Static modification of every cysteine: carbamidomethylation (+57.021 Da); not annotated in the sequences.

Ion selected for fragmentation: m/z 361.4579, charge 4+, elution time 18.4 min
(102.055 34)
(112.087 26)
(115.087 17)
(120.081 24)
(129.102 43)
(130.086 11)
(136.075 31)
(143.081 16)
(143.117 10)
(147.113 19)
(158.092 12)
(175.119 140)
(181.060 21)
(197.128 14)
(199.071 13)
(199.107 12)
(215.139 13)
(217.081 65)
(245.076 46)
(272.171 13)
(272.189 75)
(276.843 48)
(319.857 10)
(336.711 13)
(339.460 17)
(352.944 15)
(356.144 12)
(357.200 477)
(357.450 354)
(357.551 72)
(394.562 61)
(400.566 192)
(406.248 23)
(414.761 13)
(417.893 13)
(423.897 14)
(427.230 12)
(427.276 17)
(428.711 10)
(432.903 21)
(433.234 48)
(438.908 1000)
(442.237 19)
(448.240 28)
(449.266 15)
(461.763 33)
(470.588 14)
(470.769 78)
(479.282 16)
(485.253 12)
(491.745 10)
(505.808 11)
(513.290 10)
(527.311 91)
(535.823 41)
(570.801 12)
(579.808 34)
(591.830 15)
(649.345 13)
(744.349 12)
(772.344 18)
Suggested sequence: KDEIEREVLRR
Certainty: almost certain
Modifications: none; Chemical formula: C60H107N21O20; Calculated monoisotopic mass: 1441.8001 Da; Mass error: +1.6 ppm; Neutral mass: 1441.802 Da; Order taken from the database: V8-R10
Marked peaks:
102.055  Imm-E
112.087  Imm-R-NH3
158.092  y1-NH3
175.119  y1
217.081  int DE-CO
245.076  int DE
272.189  y4++
276.843  y6+++
319.857  y7+++
336.711  y5++
356.144  b3-NH3
357.200  prec-NH3++++
357.450  prec-NH3++++ iso1
357.551  y8+++
400.566  y9+++
406.248  y6-NH3++
414.761  y6++
427.276  y3-NH3
438.908  y10+++
470.769  y7-NH3++
479.282  y7++
491.745  b8-NH3++
527.311  y8-NH3++
535.823  y8++
591.830  y9-NH3++
649.345  y10-NH3++

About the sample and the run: organism=Homo sapiens. Recorded for this sample: strain: HEK293T; material: cells. Protease for the digest: trypsin. Fragmentation = HCD.